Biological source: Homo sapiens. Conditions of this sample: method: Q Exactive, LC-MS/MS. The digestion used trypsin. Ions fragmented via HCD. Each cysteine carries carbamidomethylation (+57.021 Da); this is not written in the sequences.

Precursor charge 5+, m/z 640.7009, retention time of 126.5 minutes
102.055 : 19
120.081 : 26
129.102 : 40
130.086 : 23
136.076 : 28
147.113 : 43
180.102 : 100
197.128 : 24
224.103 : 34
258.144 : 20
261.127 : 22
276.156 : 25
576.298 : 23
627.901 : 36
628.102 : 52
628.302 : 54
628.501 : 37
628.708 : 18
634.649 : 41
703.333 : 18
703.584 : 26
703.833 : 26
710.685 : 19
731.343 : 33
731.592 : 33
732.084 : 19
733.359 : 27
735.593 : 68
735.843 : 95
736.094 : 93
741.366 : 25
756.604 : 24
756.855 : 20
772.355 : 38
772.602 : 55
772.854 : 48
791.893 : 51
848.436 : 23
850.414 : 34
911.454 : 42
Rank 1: LM[+15.9949]EYYDRHFTQPHAQDFLRAVCEEK, fairly high, 90%
Modified residues: oxidation on M2
Matched intensity: 36%
Protein's organism: Homo sapiens
Observed mass: 3198.468 Da
Stretches of unproven order: L1-M2, E3-Q11, P12-H13, A14-D16, F17-E23
Interpreted peaks: 102.055 = imm E, 120.081 = imm F, 129.102 = y1-H2O+, 130.086 = y1-NH3+, 136.076 = imm Y, 147.113 = y1+, 197.128 = b2-CH4SO+, 258.144 = y2-H2O+, 261.127 = b2+, 276.156 = y2+, 576.298 = y9++, 627.901 = precursor-CH4SO^5, 628.102 = precursor-CH4SO^5 iso1, 628.302 = precursor-CH4SO^5 iso2, 628.501 = precursor-CH4SO^5 iso3, 733.359 = y12++, 850.414 = y14++